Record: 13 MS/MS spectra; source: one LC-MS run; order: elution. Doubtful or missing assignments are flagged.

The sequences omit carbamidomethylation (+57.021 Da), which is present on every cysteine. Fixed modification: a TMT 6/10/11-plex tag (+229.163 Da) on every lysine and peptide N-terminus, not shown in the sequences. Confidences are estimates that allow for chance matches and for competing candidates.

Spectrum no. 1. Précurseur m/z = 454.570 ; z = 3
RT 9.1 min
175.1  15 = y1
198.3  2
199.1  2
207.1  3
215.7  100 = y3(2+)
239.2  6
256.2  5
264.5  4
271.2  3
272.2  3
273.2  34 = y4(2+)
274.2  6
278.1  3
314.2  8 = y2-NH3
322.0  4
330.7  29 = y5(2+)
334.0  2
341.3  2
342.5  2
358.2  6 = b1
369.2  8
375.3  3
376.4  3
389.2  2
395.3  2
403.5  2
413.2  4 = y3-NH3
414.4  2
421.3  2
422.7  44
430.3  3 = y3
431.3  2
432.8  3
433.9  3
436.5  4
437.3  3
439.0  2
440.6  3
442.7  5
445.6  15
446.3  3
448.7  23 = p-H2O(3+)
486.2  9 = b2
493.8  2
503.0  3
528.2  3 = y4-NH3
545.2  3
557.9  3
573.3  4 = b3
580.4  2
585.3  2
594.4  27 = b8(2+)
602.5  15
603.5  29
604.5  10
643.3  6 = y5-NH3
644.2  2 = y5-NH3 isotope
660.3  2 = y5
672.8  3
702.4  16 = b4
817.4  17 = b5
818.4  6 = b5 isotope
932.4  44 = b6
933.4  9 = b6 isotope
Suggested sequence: QQSEDDVRR (prob. 99%)
Matched intensity: 62%; Taxon: Mus musculus

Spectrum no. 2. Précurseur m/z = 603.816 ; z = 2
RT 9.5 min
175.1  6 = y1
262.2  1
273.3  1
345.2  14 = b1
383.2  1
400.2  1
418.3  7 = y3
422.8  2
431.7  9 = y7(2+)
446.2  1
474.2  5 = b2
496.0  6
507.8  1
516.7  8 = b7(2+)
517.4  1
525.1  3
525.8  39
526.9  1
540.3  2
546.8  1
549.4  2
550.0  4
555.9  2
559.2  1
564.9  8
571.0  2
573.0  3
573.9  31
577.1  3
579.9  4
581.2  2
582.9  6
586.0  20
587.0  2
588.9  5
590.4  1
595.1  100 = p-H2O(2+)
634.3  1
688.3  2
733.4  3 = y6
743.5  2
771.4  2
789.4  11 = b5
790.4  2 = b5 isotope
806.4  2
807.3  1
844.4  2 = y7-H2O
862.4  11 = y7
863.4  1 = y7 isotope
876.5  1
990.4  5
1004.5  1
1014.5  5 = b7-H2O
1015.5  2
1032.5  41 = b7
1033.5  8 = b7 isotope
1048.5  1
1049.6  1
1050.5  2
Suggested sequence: DEVSESRR (prob. 99%)
Matched intensity: 56%; Taxon: Mus musculus

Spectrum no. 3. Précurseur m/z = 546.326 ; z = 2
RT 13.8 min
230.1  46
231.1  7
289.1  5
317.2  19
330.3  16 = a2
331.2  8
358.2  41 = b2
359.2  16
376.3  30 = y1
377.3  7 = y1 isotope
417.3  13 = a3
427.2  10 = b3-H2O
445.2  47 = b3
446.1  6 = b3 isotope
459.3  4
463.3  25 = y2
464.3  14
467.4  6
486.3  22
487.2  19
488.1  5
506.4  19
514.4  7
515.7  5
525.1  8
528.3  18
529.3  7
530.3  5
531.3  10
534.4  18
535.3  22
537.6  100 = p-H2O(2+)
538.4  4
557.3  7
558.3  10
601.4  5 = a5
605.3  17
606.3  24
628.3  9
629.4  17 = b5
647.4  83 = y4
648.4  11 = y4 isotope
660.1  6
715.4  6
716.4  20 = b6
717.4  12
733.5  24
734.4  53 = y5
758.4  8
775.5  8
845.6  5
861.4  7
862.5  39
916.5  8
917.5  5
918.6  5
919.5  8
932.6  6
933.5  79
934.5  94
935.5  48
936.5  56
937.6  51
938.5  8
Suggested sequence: GASPSSK (prob. 75%)

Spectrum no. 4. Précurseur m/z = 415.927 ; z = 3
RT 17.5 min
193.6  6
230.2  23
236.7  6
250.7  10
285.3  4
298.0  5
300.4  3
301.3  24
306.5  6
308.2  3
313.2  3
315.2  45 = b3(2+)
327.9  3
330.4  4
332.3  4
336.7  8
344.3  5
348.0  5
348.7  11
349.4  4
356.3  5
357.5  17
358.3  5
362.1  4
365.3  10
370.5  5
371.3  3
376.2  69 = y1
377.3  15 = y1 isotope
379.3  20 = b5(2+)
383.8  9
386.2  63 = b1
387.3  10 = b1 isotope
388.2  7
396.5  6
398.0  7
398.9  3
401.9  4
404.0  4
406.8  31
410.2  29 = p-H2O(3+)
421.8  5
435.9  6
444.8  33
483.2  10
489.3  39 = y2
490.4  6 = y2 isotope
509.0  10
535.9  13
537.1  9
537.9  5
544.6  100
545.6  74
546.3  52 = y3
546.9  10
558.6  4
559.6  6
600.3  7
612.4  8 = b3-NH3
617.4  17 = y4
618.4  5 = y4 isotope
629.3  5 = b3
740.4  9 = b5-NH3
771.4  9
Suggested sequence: RQDAGLK (prob. 95%)
Matched intensity: 41%; Taxon: Mus musculus

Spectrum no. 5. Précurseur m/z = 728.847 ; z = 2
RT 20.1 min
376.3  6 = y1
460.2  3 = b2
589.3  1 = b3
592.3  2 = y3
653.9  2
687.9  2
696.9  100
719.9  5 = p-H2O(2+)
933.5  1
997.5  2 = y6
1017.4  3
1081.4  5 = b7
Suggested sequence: DDEM[+15.9949]ETDK (prob. 90%)
Matched intensity: 18%; Taxon: Mus musculus

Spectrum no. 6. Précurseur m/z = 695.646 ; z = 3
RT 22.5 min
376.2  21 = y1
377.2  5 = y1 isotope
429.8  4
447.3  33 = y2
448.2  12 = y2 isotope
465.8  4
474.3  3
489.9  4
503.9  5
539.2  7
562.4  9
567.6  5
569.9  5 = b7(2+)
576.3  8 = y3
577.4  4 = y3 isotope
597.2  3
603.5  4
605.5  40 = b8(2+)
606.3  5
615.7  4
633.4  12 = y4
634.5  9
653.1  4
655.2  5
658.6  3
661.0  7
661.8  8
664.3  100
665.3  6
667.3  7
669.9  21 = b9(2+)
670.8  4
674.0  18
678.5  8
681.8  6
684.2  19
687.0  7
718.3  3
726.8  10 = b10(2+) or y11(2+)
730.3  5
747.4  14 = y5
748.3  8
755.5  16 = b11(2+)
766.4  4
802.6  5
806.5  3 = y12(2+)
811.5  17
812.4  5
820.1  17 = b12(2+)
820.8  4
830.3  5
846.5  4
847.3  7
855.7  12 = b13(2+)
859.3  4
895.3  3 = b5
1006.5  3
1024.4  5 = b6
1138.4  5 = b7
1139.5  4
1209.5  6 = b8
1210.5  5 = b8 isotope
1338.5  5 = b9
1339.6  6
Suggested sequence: DECNM[+15.9949]ENAENGEAK (prob. 99%)
Matched intensity: 43%; Taxon: Mus musculus

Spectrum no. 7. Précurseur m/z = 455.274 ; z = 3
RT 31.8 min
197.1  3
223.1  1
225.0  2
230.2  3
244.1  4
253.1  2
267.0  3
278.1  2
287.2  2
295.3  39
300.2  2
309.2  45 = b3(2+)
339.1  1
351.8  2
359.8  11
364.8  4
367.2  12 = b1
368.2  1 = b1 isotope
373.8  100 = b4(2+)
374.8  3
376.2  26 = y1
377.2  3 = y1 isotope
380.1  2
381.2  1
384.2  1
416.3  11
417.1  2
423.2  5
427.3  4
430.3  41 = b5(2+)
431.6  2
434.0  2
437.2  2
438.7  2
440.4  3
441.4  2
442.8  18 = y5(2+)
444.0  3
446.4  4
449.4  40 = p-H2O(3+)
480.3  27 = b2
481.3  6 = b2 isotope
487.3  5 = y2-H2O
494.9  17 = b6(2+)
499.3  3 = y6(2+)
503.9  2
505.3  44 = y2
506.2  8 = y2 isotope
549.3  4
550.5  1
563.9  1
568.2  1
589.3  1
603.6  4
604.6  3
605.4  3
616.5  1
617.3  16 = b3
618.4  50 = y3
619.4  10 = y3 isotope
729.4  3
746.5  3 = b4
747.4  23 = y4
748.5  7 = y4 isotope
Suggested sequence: HIHELEK (prob. 90%)
Matched intensity: 76%

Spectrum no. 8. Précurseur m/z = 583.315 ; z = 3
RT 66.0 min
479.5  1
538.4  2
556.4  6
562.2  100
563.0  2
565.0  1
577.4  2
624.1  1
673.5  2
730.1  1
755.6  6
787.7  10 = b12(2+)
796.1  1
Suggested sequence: DRVALSNM[+15.9949]NVIDR (prob. 90%)
Matched intensity: 7%; Taxon: Mus musculus

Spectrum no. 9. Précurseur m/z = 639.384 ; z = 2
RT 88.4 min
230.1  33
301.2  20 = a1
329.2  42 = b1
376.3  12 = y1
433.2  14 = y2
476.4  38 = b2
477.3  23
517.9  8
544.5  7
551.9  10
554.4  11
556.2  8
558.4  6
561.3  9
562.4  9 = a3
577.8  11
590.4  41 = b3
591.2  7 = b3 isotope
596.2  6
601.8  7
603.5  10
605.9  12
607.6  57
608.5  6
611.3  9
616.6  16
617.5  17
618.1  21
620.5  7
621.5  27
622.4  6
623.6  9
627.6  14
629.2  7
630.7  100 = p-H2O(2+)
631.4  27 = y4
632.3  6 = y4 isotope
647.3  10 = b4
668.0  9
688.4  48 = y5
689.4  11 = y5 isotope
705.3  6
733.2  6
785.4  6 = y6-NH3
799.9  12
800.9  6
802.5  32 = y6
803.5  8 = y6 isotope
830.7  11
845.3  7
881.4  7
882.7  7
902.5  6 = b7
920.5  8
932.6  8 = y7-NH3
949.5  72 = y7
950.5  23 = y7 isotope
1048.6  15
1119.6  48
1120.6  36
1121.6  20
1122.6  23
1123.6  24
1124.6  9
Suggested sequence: VFNGPTGK (prob. 99%)
Matched intensity: 47%

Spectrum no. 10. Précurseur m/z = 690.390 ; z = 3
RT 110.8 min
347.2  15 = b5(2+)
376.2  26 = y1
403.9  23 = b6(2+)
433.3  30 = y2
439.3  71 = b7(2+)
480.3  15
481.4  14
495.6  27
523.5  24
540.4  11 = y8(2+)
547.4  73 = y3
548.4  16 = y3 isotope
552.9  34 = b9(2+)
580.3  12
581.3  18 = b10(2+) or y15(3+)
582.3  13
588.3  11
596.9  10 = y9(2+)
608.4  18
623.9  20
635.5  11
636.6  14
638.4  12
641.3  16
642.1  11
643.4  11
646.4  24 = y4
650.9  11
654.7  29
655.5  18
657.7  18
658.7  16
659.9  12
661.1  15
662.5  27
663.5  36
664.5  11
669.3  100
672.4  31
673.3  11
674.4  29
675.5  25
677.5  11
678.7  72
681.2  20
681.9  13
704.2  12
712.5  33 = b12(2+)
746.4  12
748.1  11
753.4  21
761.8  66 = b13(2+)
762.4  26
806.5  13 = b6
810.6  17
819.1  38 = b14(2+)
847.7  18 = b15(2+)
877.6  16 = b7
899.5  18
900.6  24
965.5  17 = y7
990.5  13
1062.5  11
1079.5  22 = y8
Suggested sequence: VGHAVLAINGM[+15.9949]DVNGK (prob. 99%)
Matched intensity: 39%; Taxon: Mus musculus

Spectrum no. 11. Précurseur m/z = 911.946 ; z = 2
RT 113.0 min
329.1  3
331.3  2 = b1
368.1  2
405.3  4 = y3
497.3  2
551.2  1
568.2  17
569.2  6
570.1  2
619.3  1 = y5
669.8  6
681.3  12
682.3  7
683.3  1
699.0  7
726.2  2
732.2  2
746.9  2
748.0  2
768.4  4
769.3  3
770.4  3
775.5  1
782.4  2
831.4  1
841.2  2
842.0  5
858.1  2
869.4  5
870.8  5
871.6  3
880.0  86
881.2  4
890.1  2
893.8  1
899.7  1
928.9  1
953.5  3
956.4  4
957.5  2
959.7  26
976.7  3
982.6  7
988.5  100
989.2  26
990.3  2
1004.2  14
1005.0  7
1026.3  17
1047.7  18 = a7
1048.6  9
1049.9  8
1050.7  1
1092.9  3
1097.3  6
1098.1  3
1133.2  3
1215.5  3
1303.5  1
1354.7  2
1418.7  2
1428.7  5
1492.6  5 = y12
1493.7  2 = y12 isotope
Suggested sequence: TPLQCVM[+15.9949]EVDTER (prob. 90%)
Matched intensity: 7%; Taxon: Mus musculus

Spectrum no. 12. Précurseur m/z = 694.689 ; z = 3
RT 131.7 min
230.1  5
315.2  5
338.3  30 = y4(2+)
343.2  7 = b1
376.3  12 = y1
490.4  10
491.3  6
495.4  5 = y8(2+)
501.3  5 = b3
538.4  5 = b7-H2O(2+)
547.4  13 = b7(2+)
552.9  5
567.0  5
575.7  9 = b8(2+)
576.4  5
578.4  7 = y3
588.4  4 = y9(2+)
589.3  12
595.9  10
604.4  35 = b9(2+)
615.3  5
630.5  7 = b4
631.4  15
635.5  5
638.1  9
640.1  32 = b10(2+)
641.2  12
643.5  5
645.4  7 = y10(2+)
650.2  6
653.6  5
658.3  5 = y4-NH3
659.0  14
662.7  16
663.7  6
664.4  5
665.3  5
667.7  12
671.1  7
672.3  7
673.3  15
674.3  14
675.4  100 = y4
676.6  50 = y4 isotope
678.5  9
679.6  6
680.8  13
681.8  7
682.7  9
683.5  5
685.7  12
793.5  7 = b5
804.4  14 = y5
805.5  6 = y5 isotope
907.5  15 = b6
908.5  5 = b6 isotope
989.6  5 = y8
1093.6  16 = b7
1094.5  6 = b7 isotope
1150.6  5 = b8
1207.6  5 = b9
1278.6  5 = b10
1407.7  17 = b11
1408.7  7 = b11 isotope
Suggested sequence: LASEYNWGGAEPSDK (prob. 99%)
Matched intensity: 61%; Taxon: Mus musculus

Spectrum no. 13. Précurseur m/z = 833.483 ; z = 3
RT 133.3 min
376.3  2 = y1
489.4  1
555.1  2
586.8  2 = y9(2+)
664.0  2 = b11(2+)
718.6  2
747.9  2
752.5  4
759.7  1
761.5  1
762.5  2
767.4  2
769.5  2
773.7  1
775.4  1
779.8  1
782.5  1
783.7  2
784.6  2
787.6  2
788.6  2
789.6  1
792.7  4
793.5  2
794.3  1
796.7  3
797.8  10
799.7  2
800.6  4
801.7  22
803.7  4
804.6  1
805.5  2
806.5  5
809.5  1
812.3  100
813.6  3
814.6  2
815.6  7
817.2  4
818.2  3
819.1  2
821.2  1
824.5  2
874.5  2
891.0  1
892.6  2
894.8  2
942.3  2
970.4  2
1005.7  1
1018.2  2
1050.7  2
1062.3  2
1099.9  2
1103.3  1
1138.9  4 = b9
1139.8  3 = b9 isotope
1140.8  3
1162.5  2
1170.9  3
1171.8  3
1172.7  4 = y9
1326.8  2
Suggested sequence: AVSEVVRPASTPPIM[+15.9949]ASAIK (prob. 90%)
Matched intensity: 6%; Taxon: Mus musculus

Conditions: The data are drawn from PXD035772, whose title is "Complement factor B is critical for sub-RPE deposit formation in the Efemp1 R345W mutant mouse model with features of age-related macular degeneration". The sample analysed here came from Mus musculus. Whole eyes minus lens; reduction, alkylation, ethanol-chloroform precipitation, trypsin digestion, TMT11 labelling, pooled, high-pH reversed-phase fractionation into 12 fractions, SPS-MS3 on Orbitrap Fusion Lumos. Digestion enzyme: trypsin. The instrument was Orbitrap Fusion Lumos, and the fragmentation method was CID. MS2 resolution: low (0.5 m/z tolerance).